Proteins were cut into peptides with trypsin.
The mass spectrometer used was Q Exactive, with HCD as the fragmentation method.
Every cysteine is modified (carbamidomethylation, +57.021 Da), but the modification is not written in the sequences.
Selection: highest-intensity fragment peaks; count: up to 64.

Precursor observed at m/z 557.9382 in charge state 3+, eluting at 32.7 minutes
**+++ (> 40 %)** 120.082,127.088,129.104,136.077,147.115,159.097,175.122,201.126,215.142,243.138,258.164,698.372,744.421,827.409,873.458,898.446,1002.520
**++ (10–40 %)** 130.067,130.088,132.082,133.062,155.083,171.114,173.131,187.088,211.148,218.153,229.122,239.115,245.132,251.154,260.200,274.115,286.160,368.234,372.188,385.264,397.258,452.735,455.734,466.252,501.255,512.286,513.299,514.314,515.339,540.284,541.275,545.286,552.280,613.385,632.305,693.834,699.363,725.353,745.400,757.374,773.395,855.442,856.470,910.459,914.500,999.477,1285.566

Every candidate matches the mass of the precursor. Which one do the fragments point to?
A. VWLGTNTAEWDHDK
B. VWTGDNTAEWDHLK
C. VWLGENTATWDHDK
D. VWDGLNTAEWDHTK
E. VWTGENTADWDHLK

B = VWTGDNTAEWDHLK. Matched b and y ions per candidate: 2 for A, 10 for B, 2 for C, 2 for D and 7 for E.

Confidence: almost certain, 99%
Peak assignments: 147.115 (y1), 260.200 (y2), 397.258 (y3), 512.286 (y4), 698.372 (y5), 827.409 (y6), 898.446 (y7), 999.477 (y8), 1285.566 (y11), 693.834 (y12++), 286.160 (b2), 129.104 (y1-H2O), 130.088 (y1-NH3), 258.164 (a2)